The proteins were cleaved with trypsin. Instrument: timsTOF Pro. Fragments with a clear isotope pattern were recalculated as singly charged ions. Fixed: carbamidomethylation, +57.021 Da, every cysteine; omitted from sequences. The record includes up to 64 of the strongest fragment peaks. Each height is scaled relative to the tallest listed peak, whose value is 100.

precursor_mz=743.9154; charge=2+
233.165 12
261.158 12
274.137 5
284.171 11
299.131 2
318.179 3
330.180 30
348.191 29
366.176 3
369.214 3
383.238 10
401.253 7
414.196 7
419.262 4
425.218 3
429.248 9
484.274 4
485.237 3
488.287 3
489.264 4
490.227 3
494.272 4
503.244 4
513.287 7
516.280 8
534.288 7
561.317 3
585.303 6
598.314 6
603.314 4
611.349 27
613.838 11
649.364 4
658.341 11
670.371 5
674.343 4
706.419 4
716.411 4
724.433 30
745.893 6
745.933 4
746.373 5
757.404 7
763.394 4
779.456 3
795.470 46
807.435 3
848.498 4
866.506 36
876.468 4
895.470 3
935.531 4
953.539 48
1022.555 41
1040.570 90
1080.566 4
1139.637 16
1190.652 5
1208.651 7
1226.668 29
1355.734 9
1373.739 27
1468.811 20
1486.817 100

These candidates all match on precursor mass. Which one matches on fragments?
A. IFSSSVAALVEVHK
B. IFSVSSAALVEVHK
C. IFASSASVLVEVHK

B, which is IFSVSSAALVEVHK.

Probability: 99%
Ions assigned: 233.165 a2 | 261.158 b2 | 274.137 internal SVS | 284.171 y2 | 330.180 b3-H2O | 348.191 b3 | 366.176 internal EVH | 383.238 y3 | 429.248 b4-H2O | 494.272 y4-H2O | 516.280 b5-H2O | 534.288 b5 | 561.317 y11-H2O^2+ | 603.314 b6-H2O | 611.349 y5 | 613.838 y12^2+ | 674.343 b7-H2O | 706.419 y6-H2O | 724.433 y6 | 763.394 b8 | 795.470 y7 | 848.498 y8-H2O | 866.506 y8 | 935.531 y9-H2O | 953.539 y9 | 1022.555 y10-H2O | 1040.570 y10 | 1139.637 y11 | 1208.651 y12-H2O | 1226.668 y12 | 1355.734 y13-H2O | 1373.739 y13 | 1486.817 precursor